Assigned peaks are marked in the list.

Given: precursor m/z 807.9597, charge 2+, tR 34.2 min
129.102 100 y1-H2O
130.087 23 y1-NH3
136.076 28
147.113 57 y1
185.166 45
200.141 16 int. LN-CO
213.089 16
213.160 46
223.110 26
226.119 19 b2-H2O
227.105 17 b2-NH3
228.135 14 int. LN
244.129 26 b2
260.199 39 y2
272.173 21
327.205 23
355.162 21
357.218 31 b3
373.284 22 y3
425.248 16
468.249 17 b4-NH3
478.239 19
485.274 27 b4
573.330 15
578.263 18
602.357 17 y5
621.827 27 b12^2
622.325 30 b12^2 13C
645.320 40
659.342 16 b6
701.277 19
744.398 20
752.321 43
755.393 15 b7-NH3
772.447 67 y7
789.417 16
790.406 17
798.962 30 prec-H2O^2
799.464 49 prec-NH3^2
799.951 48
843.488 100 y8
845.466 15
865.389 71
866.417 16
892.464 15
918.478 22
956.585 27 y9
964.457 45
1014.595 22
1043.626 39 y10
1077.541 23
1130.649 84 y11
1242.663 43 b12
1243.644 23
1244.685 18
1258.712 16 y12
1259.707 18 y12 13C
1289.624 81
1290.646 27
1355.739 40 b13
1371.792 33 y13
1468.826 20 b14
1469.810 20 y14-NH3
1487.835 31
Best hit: KDLQSSIAGLNDLIK
Est. probability: 99%
Mods: none
Mass error: +3.7 ppm
Protein match: Mammalian cell entry related domain protein (Celly_2603, F0R9S5)
Location: 173-187
Organism: Cellulophaga lytica
Observed mass: 1613.905 Da
Residues whose order the peaks leave open: K1-D2, G9-L10, N11-D12

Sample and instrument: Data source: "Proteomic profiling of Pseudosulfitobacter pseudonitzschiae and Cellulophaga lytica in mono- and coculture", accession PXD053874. Organisms in this study: Cellulophaga lytica and Pseudosulfitobacter pseudonitzschiae. Sample conditions: material: cells from agar colonies; medium: RMAR agar (1.2% agar). Enzyme used for proteolysis: trypsin. Spectra were recorded on Orbitrap Exploris 480 using HCD fragmentation.